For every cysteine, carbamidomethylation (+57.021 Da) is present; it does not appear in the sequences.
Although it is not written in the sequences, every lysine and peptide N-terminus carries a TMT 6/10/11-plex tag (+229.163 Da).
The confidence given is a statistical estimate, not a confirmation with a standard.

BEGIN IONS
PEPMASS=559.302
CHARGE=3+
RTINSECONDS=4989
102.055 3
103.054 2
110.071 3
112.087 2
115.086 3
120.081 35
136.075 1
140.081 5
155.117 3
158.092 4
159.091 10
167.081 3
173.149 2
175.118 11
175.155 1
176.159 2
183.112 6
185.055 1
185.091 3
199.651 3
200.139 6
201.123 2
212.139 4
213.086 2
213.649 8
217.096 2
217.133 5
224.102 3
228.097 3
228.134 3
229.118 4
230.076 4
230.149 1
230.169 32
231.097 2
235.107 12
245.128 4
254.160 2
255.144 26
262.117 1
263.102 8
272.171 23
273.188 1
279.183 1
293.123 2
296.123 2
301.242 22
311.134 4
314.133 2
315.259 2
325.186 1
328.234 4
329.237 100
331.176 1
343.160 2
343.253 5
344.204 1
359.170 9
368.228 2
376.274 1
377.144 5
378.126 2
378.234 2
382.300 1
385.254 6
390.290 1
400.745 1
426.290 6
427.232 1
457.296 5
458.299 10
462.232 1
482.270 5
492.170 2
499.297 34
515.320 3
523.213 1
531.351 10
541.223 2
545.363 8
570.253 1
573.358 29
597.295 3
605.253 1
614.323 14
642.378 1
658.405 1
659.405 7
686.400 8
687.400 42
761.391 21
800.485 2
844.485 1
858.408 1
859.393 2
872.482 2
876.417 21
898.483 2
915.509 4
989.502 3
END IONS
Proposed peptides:
* VPFNIDFDNLPR (99%)
Modifications: only the fixed ones
Calculated mass: 1674.8932 Da
Matched intensity: 78%
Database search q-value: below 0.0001
Taxon: Mus musculus
Peak annotations: 329.24 (b1), 687.40 (b4), 120.08 (imm F), 499.30 (y4), 230.17 (whole tag), 573.36 (b3), 255.14 (y2-17), 272.17 (y2), 301.24 (a1), 876.42 (y7), 761.39 (y6), 614.32 (y5), 235.11 (int DF-28), 175.12 (y1), 359.17 (int PFN), 545.36 (a3), 263.10 (int DF), 659.41 (a4), 385.25 (y3), 200.14 (int NI-28), 426.29 (b2), 377.14 (int FDN), 217.13 (int PF-28), 482.27 (y4-17), 158.09 (y1-17), 245.13 (int PF), 230.08 (int DN), 229.12 (int ID), 915.51 (b6), 228.13 (int NI), 989.50 (y8), 597.30 (y5-17), 492.17 (int DFDN), 368.23 (y3-17), 898.48 (b6-17), 343.16 (int NID), 201.12 (int ID-28), 254.16 (y2-18), 378.13 (int DFD), 859.39 (y7-17), 112.09 (imm R-17), 800.49 (b5), 262.12 (int FN), 858.41 (y7-18), 325.19 (int NLP)

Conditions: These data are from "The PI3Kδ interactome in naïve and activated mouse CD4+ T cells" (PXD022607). Sample organism: Mus musculus. Recorded for this sample: material: CD4+ T cell blasts; extract: streptavidin affinity purification; mixed: p110δ-AviTag vs control pull-down, unstimulated vs TCR-stimulated. Protease: trypsin. The peptide ions were fragmented by HCD; the mass spectrometer was Q Exactive Plus.